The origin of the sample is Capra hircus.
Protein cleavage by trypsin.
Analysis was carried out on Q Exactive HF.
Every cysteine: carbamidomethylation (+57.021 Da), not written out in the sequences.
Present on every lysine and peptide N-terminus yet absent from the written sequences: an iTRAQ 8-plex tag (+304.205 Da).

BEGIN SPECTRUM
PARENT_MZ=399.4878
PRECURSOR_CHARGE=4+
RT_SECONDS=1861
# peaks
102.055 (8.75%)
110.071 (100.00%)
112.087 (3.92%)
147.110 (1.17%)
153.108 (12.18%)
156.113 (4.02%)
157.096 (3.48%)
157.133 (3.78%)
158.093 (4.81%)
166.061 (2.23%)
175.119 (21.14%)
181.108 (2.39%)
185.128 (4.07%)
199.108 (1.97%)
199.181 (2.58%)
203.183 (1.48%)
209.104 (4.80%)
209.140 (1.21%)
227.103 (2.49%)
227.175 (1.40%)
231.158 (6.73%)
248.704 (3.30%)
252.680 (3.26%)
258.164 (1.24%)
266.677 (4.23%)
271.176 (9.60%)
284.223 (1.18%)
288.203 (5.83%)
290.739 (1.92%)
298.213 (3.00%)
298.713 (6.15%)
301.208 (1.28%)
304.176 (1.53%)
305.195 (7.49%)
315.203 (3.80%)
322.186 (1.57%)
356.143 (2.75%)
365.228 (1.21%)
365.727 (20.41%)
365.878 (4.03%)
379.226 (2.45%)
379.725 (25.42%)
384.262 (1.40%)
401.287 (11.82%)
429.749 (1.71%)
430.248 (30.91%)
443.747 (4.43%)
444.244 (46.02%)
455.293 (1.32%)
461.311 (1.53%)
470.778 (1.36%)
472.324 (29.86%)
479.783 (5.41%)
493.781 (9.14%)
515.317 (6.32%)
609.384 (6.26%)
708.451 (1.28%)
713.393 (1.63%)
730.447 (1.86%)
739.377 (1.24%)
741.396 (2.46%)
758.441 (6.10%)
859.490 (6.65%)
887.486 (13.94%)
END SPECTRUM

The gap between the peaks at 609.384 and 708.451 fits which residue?
Gap of 99.067 observed, consistent with residue mass 99.068 for valine (V).

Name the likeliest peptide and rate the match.
1) RAPEEVHALLR: 99%

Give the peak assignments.
110.071 imm H | 444.244 b5^2 | 472.324 y4 | 379.725 b4^2 | 175.119 y1 | 887.486 b5 | 401.287 y3 | 271.176 y2-NH3 | 493.781 b6^2 | 102.055 imm E | 305.195 y5^2 | 231.158 b1^2 | 859.490 a5 | 515.317 b2-NH3 | 609.384 y5 | 758.441 b4 | 288.203 y2 | 158.093 y1-NH3 | 209.104 internal-HA | 266.677 b2^2 | 185.128 internal-AL | 112.087 imm R-NH3 | 315.203 b3^2 | 157.133 internal-AL-CO | 298.213 internal-ALL | 356.143 internal-PEE | 199.181 internal-LL-CO | 227.103 internal-PE | 181.108 internal-HA-CO | 199.108 internal-PE-CO | 730.447 a4 | 322.186 internal-HAL | 461.311 b1 | 384.262 y3-NH3 | 227.175 internal-LL | 455.293 y4-NH3 | 708.451 y6 | 258.164 b2-NH3^2